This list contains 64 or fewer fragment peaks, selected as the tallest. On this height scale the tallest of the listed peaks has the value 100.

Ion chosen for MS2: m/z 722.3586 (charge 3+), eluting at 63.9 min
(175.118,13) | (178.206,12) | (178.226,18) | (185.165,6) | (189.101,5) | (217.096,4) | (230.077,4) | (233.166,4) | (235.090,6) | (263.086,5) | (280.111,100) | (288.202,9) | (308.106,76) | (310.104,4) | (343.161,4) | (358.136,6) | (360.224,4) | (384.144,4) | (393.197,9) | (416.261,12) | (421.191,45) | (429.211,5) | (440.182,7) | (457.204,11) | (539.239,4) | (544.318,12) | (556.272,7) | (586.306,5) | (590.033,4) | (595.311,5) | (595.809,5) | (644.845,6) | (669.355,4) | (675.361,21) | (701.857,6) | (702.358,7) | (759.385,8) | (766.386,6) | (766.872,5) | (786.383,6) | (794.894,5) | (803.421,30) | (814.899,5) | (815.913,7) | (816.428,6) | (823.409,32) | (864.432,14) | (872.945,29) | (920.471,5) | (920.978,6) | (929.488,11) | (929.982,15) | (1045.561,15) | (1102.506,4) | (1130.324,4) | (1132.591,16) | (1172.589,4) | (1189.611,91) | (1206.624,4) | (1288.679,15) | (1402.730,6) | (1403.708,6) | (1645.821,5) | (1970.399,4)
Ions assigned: y1 (175.118), y2 (288.202), y3 (416.261), y4 (544.318), y5 (675.361), y6 (803.421), y7 (1045.561), y8 (1132.591), y9 (1189.611), y9(2+) (595.311), y10 (1288.679), y10(2+) (644.845), y11 (1402.730), y11(2+) (701.857), y12(2+) (759.385), y13(2+) (794.894), y14 (1645.821), y14(2+) (823.409), y15(2+) (872.945), y16(2+) (929.488), b2 (308.106), b3 (421.191), y6-17 (786.383), y9-17 (1172.589), y9-18(2+) (586.306), y14-17(2+) (814.899), y15-17(2+) (864.432), y16-18(2+) (920.471), y16-17(2+) (920.978), b11-18 (1102.506), a2 (280.111), a3 (393.197), int. DN (230.077), int. VGAD (343.161), int. GADN (358.136), y9(2+)+i (595.809), y11(2+)+i (702.358), y16(2+)+i (929.982)
Interpretation: C[Carbamidomethyl]FIVGADNVGSK[GG]QMQQIR
Match confidence: 99%
Competing matches: nothing close
Share of listed intensity explained: 81%; Precursor neutral mass: 2164.054 Da; Residues the ladder does not order: C1-F2

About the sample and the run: The sample material stems from Homo sapiens. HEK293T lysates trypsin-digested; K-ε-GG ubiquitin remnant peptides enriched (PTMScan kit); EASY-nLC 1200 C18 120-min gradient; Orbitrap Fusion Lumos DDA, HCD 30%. The sample: strain: HEK293T; material: cells; genotype: mysterin ATPase mutant (K2426A/K2775A) overexpression; extract: K-ε-GG ubiquitin remnant peptide enrichment. Digest: trypsin. Fragment spectra were generated by HCD and measured on Orbitrap Fusion Lumos.